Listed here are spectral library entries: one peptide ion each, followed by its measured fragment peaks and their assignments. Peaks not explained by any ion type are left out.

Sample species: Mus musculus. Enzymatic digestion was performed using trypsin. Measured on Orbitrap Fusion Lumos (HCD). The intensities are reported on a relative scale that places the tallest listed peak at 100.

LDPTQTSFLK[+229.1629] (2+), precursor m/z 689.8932
824.508 (100) (y_5)
723.460 (92) (y_4)
376.276 (88) (y_1)
489.360 (65) (y_2)
636.428 (53) (y_3)
952.566 (32) (y_6)
230.170 (25) (tag ion)
229.118 (23) (b_2)
935.539 (20) (y_6-NH3)
1053.614 (20) (y_7)
309.156 (19) (PTQ-H2O internal)
171.113 (17) (PT-CO internal)
199.108 (16) (PT internal)
327.166 (15) (PTQ internal)
201.123 (13) (a_2)
428.214 (12) (PTQT internal)
181.097 (12) (PT-H2O internal)
230.114 (12) (TQ internal)
934.555 (8) (y_6-H2O)
467.782 (7) (y_6-H2O²⁺)
806.497 (7) (y_5-H2O)
296.124 (6) (DPT-H2O internal)
212.103 (6) (TQ-H2O internal)
213.087 (6) (DP internal)
1150.668 (6) (y_8)
314.135 (5) (DPT internal)
120.081 (5) (imm F)
705.451 (4) (y_4-H2O)
313.151 (4) (TQT-H2O internal)
1035.603 (4) (y_7-H2O)
185.092 (4) (DP-CO internal)
331.162 (4) (TQT internal)
566.832 (2) (y_8-H2O²⁺)
518.306 (2) (y_7-H2O²⁺)
318.145 (2) (TSF-H2O internal)
202.119 (2) (TQ-CO internal)
442.193 (2) (DPTQ internal)
555.277 (2) (b_5)
656.326 (2) (b_6)
336.156 (2) (TSF internal)
207.113 (2) (SF-CO internal)
527.282 (2) (a_5)
409.209 (2) (b_4-H2O)
1036.590 (2) (y_7-NH3)
575.836 (2) (y_8²⁺)
403.752 (2) (y_5-H2O²⁺)
359.249 (2) (y_1-NH3)
235.108 (1) (SF internal)
Match probability: 99%

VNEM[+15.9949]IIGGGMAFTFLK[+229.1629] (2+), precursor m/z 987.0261
230.170 (100) (tag ion)
376.276 (89) (y_1)
489.360 (31) (y_2)
120.081 (21) (imm F)
343.161 (20) (b_3)
885.539 (15) (y_5 isotope)
737.477 (14) (y_4)
884.536 (13) (y_5)
636.430 (12) (y_3)
1257.684 (10) (y_10)
490.196 (8) (b_4)
214.118 (6) (b_2)
Match probability: 99%

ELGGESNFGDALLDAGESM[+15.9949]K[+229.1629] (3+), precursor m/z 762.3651
376.276 (100) (y_1)
546.345 (74) (y_3-CH4SO)
732.409 (70) (y_5-CH4SO)
918.473 (53) (y_7-CH4SO)
610.343 (47) (y_3)
230.170 (46) (tag ion)
796.407 (37) (y_5)
803.446 (36) (y_6-CH4SO)
459.313 (30) (y_2-CH4SO)
244.093 (25) (GGE internal)
523.311 (22) (y_2)
120.081 (21) (imm F)
1031.557 (21) (y_8-CH4SO)
982.471 (21) (y_7)
215.139 (20) (a_2)
675.387 (19) (y_4-CH4SO)
816.352 (19) (b_8-H2O)
1077.448 (17) (b_11)
1006.411 (17) (b_10)
468.208 (15) (b_5-H2O)
1060.423 (14) (b_11-NH3)
867.444 (13) (y_6)
225.123 (11) (b_2-H2O)
305.675 (10) (y_3²⁺)
1059.437 (10) (b_11-H2O)
339.166 (9) (b_4-H2O)
739.386 (9) (y_4)
320.124 (9) (FGD internal)
687.296 (9) (b_7)
273.676 (9) (y_3-CH4SO²⁺)
1095.556 (8) (y_8)
834.363 (8) (b_8)
357.177 (7) (b_4)
342.202 (7) (LLD internal)
486.219 (7) (b_5)
331.125 (6) (ESN internal)
670.271 (6) (b_7-NH3)
555.241 (5) (b_6-H2O)
1173.512 (5) (b_12-NH3)
313.114 (5) (ESN-H2O internal)
1190.536 (5) (b_12)
964.459 (5) (y_7-H2O)
669.285 (5) (b_7-H2O)
243.133 (4) (b_2)
1172.526 (4) (b_12-H2O)
274.104 (4) (GES internal)
Match probability: 99%